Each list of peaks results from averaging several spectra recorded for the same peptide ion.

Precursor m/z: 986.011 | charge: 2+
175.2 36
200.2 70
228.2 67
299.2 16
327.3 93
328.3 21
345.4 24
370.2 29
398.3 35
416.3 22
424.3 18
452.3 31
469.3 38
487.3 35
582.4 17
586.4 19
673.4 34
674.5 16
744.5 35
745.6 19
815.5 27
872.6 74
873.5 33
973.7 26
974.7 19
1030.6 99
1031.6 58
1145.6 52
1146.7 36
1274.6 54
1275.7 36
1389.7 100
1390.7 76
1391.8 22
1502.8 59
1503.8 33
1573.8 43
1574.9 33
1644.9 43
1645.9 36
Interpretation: NLVAALDEDGTGAASVAAAVR (99%)
Modifications: none; Theoretical neutral mass: 1970.0069 Da; Share of listed intensity explained: 96%; Bond coverage: 18 of 20; Residues the ladder does not order: N1-L2, A19-V20
Assigned peaks: 175.2 is y(1) | 200.2 is a(2) | 228.2 is b(2) | 299.2 is a(3) | 327.3 is b(3) | 345.4 is y(3) | 370.2 is a(4) | 398.3 is b(4) | 416.3 is y(4) | 452.3 is b(5)-NH3 | 469.3 is b(5) | 487.3 is y(5) | 582.4 is b(6) | 586.4 is y(6) | 673.4 is y(7) | 674.5 is y(7)+i | 744.5 is y(8) | 745.6 is y(8)+i | 815.5 is y(9) | 872.6 is y(10) | 873.5 is y(10)+i | 973.7 is y(11) | 974.7 is y(11)+i | 1030.6 is y(12) | 1031.6 is y(12)+i | 1145.6 is y(13) | 1146.7 is y(13)+i | 1274.6 is y(14) | 1275.7 is y(14)+i | 1389.7 is y(15) | 1390.7 is y(15)+i | 1502.8 is y(16) | 1503.8 is y(16)+i | 1573.8 is y(17) | 1574.9 is y(17)+i | 1644.9 is y(18) | 1645.9 is y(18)+i

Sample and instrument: The sample was prepared from Zea mays. Note that fragmentation was by HCD. MS2 resolution: low (0.5 m/z tolerance).